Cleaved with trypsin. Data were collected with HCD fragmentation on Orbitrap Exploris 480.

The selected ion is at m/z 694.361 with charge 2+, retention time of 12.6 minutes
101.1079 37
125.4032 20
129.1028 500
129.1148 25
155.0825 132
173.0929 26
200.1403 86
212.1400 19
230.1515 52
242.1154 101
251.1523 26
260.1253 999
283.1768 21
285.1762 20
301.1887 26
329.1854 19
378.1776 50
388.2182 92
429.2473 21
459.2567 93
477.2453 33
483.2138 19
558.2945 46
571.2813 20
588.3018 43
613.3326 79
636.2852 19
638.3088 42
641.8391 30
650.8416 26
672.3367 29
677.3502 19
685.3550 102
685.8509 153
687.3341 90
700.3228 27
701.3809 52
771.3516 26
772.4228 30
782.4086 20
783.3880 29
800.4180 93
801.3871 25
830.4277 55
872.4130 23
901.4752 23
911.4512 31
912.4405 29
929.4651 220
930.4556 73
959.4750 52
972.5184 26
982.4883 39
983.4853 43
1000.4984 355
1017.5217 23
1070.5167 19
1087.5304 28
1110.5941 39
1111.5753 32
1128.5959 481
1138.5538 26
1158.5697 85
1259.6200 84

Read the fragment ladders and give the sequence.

The precursor ion at m/z 694.361 carries charge 2+, so its neutral mass is 1386.707 Da.

y series | from C-terminus | start H2O + H+ (19.018):
y(n) 260.1253: +241.1075 = a gap that this step does not resolve
y(n) 388.2182: +128.0929 = K
y(n) 459.2567: +71.0385 = A
y(n) 588.3018: +129.0451 = E
y(n) 701.3809: +113.0791 = L/I
y(n) 830.4277: +129.0468 = E
y(n) 959.4750: +129.0473 = E
y(n) 1087.5304: +128.0554 = Q
y(n) 1158.5697: +71.0393 = A
y(n) 1259.6200: +101.0503 = T
How far from the last y ion to MH+? 128.09 = K

b ladder, read from the N-terminal end, beginning with a proton (1.007):
b2 230.1515: +229.1442 = a mass that would fit K + T
b3 301.1887: +71.0372 = A
b4 429.2473: +128.0586 = Q
b5 558.2945: +129.0472 = E
b6 687.3341: +129.0396 = E
b7 800.4180: +113.0839 = L/I
b8 929.4651: +129.0471 = E
b9 1000.4984: +71.0333 = A
b10 1128.5959: +128.0975 = K
The last b ion falls 241.11 short of MH+ minus water, which corresponds to a gap that this step does not resolve

Combined: KTAQEELEAK[241.1075 Da]. These steps give only the mass of each gap. L = Leu or Ile.

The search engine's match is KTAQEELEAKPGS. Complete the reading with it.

Gap 241.1075 -> PGS (241.106)
Whole peptide: calculated 1386.699 Da, measured 1386.707.

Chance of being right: 99%
Matched peaks:
  260.13 y3
  1128.60 b10
  1000.50 b9
  929.47 b8
  685.85 precursor-NH3++
  155.08 int PG
  685.36 precursor-H2O++
  242.12 y3-H2O
  459.26 y5
  800.42 b7
  388.22 y4
  687.33 b6
  200.14 int AK
  1158.57 y11
  1259.62 y12
  613.33 b11++
  830.43 y8
  230.15 b2
  959.48 y9
  701.38 y7
  558.29 b5
  983.49 b9-H2O isotope
  588.30 y6
  982.49 b9-H2O
  1110.59 b10-H2O
  101.11 a1
  1111.58 b10-NH3
  911.45 b8-H2O
  641.84 b12++
  772.42 a7
  783.39 b7-NH3
  912.44 b8-NH3
  1087.53 y10
  173.09 int TA
  301.19 b3
  429.25 b4
  283.18 b3-H2O
  571.28 y6-NH3
  782.41 b7-H2O
  329.19 int EAK
  212.14 b2-H2O
  1070.52 y10-NH3